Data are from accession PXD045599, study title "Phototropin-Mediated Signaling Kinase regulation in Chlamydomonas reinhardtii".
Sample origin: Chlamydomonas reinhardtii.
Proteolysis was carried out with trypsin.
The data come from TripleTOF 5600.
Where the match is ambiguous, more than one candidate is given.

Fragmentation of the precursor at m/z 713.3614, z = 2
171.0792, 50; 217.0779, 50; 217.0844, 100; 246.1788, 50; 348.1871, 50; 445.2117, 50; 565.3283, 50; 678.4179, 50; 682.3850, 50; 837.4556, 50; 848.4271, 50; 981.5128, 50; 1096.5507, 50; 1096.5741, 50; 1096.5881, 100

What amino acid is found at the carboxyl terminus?
Lysine [K].

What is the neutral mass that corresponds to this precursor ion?
In daltons, 1424.708, from (m/z − 1.00728) × 2.

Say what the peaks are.
* 246.1788 = y2 +VK
* 565.3283 = y5 +TAF
* 678.4179 = y6 +L
* 981.5128 = y9 +TDS
* 1096.5507 = y10 +D
* 217.0844 = b2 +TD

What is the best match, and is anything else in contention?
TDIDTDSLTAFVK - very strong

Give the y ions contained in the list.
y2, y5, y6, y9 and y10.

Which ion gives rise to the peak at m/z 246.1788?
The peak at m/z 246.1788 is y2: the last 2 residues (VK), charge 1+.

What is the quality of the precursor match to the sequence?
Calculated m/z 713.3590 implies an error of +3.3 ppm.